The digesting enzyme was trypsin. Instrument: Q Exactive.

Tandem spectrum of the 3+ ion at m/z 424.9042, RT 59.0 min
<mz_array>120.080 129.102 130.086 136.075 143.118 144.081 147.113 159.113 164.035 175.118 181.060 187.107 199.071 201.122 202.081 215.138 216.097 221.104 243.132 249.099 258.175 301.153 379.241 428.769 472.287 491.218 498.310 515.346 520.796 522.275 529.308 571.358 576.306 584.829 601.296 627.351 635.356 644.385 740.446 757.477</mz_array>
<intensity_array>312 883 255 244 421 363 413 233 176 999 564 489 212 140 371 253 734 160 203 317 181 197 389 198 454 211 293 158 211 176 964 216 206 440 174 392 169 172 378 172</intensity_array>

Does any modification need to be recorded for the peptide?
No, nothing to report.

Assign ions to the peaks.
175.118 = y1 +R, 515.346 = y4 +AIR, 258.175 = y4++, 644.385 = y5 +E, 757.477 = y6 +L, 379.241 = y6++, 428.769 = y7++ +V, 472.287 = y8++ +S, 529.308 = y9++ +N, 216.097 = b2 +SQ, 498.310 = y4-NH3, 627.351 = y5-NH3, 740.446 = y6-NH3, 520.796 = y9-NH3++, 584.829 = y10-NH3++, 199.071 = b2-NH3, 159.113 = SV-CO internal, 187.107 = SV internal, 202.081 = NS internal, 215.138 = LE-CO internal, 243.132 = LE internal, 301.153 = NSV internal

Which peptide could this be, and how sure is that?
SQNSVLEAIRR - firm